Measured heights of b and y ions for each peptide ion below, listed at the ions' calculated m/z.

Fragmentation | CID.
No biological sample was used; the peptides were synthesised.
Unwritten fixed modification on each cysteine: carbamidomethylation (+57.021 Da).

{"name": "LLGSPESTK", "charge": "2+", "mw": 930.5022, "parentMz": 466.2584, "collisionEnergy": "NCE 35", "peaks": [[227.175, 27, "b2"], [284.197, 2, "b3"], [353.174, 2, "y7 2+"], [371.229, 5, "b4"], [409.716, 2, "y8 2+"], [561.288, 11, "y5"], [648.320, 3, "y6"], [705.341, 100, "y7"], [818.425, 3, "y8"]]}

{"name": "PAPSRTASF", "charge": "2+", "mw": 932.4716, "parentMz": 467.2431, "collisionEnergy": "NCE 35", "peaks": [[166.086, 4, "y1"], [169.097, 23, "b2"], [253.118, 3, "y2"], [341.188, 2, "b7 2+"], [383.198, 99, "y7 2+"], [384.704, 10, "b8 2+"], [418.717, 5, "y8 2+"], [668.336, 2, "y6"], [681.368, 4, "b7"], [765.389, 100, "y7"], [768.400, 3, "b8"], [836.426, 4, "y8"]]}

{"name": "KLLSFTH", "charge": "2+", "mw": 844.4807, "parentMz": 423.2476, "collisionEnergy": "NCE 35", "peaks": [[156.077, 32, "y1"], [242.186, 11, "b2"], [257.124, 10, "y2"], [345.713, 16, "b6 2+"], [355.270, 9, "b3"], [359.200, 1, "y6 2+"], [404.193, 10, "y3"], [442.302, 2, "b4"], [491.225, 36, "y4"], [589.371, 4, "b5"], [604.309, 100, "y5"], [690.419, 26, "b6"], [717.393, 90, "y6"]]}

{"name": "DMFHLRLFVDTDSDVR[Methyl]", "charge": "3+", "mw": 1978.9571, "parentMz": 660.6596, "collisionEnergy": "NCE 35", "peaks": [[189.135, 1, "y1"], [247.075, 3, "b2"], [288.203, 55, "y2"], [394.143, 2, "b3"], [400.697, 6, "b6 2+"], [403.230, 2, "y3"], [457.239, 11, "b7 2+"], [490.262, 8, "y4"], [531.202, 30, "b4"], [534.254, 6, "y9 2+"], [580.308, 34, "b9 2+"], [590.796, 2, "y10 2+"], [605.289, 10, "y5"], [637.821, 28, "b10 2+"], [644.286, 14, "b5"], [668.846, 4, "y11 2+"], [688.345, 9, "b11 2+"], [706.337, 14, "y6"], [725.388, 16, "y12 2+"], [745.858, 13, "b12 2+"], [789.375, 6, "b13 2+"], [793.918, 24, "y13 2+"], [800.387, 4, "b6"], [821.364, 26, "y7"], [846.888, 100, "b14 2+"], [867.452, 19, "y14 2+"], [896.422, 4, "b15 2+"], [913.471, 5, "b7"], [920.432, 12, "y8"], [932.972, 2, "y15 2+"], [1060.540, 8, "b8"], [1067.500, 2, "y9"], [1159.608, 7, "b9"], [1274.635, 2, "b10"]]}

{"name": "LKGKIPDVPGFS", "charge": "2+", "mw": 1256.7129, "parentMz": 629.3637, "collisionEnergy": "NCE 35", "peaks": [[242.186, 8, "b2"], [253.118, 9, "y2"], [310.140, 1, "y3"], [407.193, 100, "y4"], [427.303, 12, "b4"], [474.797, 5, "b9 2+"], [503.308, 5, "b10 2+"], [506.261, 17, "y5"], [540.387, 49, "b5"], [572.822, 11, "y11 2+"], [576.842, 82, "b11 2+"], [637.440, 1, "b6"], [718.341, 51, "y7"], [752.466, 14, "b7"], [831.425, 9, "y8"], [851.535, 98, "b8"], [948.588, 2, "b9"], [1005.609, 3, "b10"], [1016.541, 42, "y10"]]}

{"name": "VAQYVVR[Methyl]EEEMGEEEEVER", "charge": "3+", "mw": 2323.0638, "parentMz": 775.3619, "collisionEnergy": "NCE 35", "peaks": [[299.171, 6, "b3"], [304.162, 20, "y2"], [395.682, 1, "y6 2+"], [403.230, 22, "y3"], [415.748, 2, "b7 2+"], [460.204, 3, "y7 2+"], [462.235, 9, "b4"], [480.269, 7, "b8 2+"], [488.715, 5, "y8 2+"], [532.273, 42, "y4"], [544.790, 15, "b9 2+"], [554.235, 33, "y9 2+"], [561.303, 15, "b5"], [609.312, 91, "b10 2+"], [618.756, 11, "y10 2+"], [660.372, 19, "b6"], [661.315, 67, "y5"], [674.832, 72, "b11 2+"], [683.277, 6, "y11 2+"], [703.343, 60, "b12 2+"], [747.799, 9, "y12 2+"], [767.864, 5, "b13 2+"], [790.358, 74, "y6"], [830.488, 10, "b7"], [832.385, 84, "b14 2+"], [882.391, 45, "y14 2+"], [896.907, 43, "b15 2+"], [919.400, 37, "y7"], [931.925, 32, "y15 2+"], [959.531, 12, "b8"], [961.428, 60, "b16 2+"], [976.422, 100, "y8"], [1010.962, 67, "b17 2+"], [1013.457, 69, "y16 2+"], [1075.483, 56, "b18 2+"], [1077.486, 31, "y17 2+"], [1088.573, 14, "b9"], [1107.462, 31, "y9"], [1113.005, 12, "y18 2+"], [1217.616, 36, "b10"], [1236.505, 15, "y10"], [1348.657, 16, "b11"], [1365.547, 1, "y11"], [1405.678, 5, "b12"], [1494.590, 1, "y12"], [1534.721, 4, "b13"]]}

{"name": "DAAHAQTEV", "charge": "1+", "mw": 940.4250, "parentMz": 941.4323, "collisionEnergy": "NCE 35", "peaks": [[395.167, 29, "b4"], [466.204, 54, "b5"], [547.272, 3, "y5"], [594.263, 64, "b6"], [684.331, 31, "y6"], [695.311, 42, "b7"], [755.368, 13, "y7"], [824.353, 100, "b8"], [826.405, 16, "y8"]]}

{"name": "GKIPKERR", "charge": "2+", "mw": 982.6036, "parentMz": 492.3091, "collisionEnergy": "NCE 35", "peaks": [[175.119, 40, "y1"], [186.124, 10, "b2"], [262.681, 4, "b5 2+"], [299.208, 23, "b3"], [327.203, 2, "b6 2+"], [331.220, 52, "y2"], [343.209, 100, "y5 2+"], [396.261, 19, "b4"], [399.751, 21, "y6 2+"], [460.263, 37, "y3"], [524.355, 10, "b5"], [653.398, 23, "b6"], [685.410, 48, "y5"], [798.494, 4, "y6"], [809.499, 23, "b7"]]}

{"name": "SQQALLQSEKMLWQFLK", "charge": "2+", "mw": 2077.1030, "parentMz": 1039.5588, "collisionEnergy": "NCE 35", "peaks": [[344.156, 7, "b3"], [407.265, 23, "y3"], [415.194, 14, "b4"], [528.278, 21, "b5"], [535.324, 23, "y4"], [547.315, 4, "y8 2+"], [557.299, 3, "b10 2+"], [611.836, 1, "y9 2+"], [622.819, 4, "b11 2+"], [641.362, 30, "b6"], [655.352, 4, "y10 2+"], [679.361, 3, "b12 2+"], [719.382, 5, "y11 2+"], [721.403, 55, "y5"], [769.420, 21, "b7"], [772.401, 8, "b13 2+"], [775.924, 19, "y12 2+"], [832.466, 23, "y13 2+"], [834.487, 44, "y6"], [836.430, 22, "b14 2+"], [856.452, 12, "b8"], [867.984, 34, "y14 2+"], [909.964, 38, "b15 2+"], [932.013, 25, "y15 2+"], [965.528, 58, "y7"], [966.506, 41, "b16 2+"], [985.495, 37, "b9"], [996.043, 32, "y16 2+"], [1093.623, 45, "y8"], [1113.590, 10, "b10"], [1222.665, 33, "y9"], [1244.630, 37, "b11"], [1309.697, 100, "y10"], [1357.714, 59, "b12"], [1437.756, 79, "y11"], [1543.794, 36, "b13"], [1550.840, 64, "y12"], [1663.924, 18, "y13"], [1671.852, 21, "b14"], [1734.961, 11, "y14"], [1818.921, 14, "b15"], [1863.020, 3, "y15"], [1932.005, 4, "b16"]]}

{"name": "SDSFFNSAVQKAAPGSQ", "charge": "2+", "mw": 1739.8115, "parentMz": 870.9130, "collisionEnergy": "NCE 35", "peaks": [[388.183, 63, "y4"], [459.220, 7, "y5"], [584.235, 1, "b5"], [658.352, 6, "y7"], [698.278, 1, "b6"], [725.852, 6, "b14 2+"], [726.367, 5, "y14 2+"], [754.362, 3, "b15 2+"], [769.884, 1, "y15 2+"], [785.310, 3, "b7"], [786.410, 9, "y8"], [797.878, 30, "b16 2+"], [827.397, 2, "y16 2+"], [856.347, 4, "b8"], [885.479, 3, "y9"], [955.416, 5, "b9"], [956.516, 6, "y10"], [1043.548, 3, "y11"], [1083.474, 5, "b10"], [1157.591, 3, "y12"], [1211.569, 3, "b11"], [1282.606, 10, "b12"], [1304.659, 1, "y13"], [1353.643, 100, "b13"]]}

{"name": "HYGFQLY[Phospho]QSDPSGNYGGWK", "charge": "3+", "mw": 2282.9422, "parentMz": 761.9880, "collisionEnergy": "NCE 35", "peaks": [[301.130, 3, "b2"], [305.653, 1, "y5 2+"], [317.143, 1, "b5 2+"], [333.192, 3, "y2"], [358.151, 4, "b3"], [362.674, 3, "y6 2+"], [373.685, 2, "b6 2+"], [390.214, 4, "y3"], [391.185, 3, "y7 2+"], [434.701, 2, "y8 2+"], [447.235, 11, "y4"], [483.227, 96, "y9 2+"], [495.199, 18, "b7 2+"], [505.219, 5, "b4"], [540.741, 12, "y10 2+"], [559.229, 17, "b8 2+"], [584.257, 13, "y11 2+"], [602.745, 31, "b9 2+"], [610.298, 17, "y5"], [633.278, 15, "b5"], [648.286, 34, "y12 2+"], [660.258, 79, "b10 2+"], [708.785, 18, "b11 2+"], [724.341, 19, "y6"], [746.362, 58, "b6"], [752.301, 100, "b12 2+"], [769.801, 4, "y13 2+"], [780.811, 3, "b13 2+"], [781.363, 14, "y7"], [826.343, 11, "y14 2+"], [837.833, 6, "b14 2+"], [868.395, 14, "y8"], [890.372, 5, "y15 2+"], [919.365, 18, "b15 2+"], [947.875, 13, "b16 2+"], [963.907, 15, "y16 2+"], [965.448, 97, "y9"], [976.386, 25, "b17 2+"], [989.392, 24, "b7"], [992.417, 12, "y17 2+"], [1069.426, 43, "b18 2+"], [1073.949, 3, "y18 2+"], [1080.474, 16, "y10"], [1117.450, 8, "b8"], [1167.506, 8, "y11"], [1204.482, 6, "b9"], [1295.565, 3, "y12"], [1319.509, 48, "b10"]]}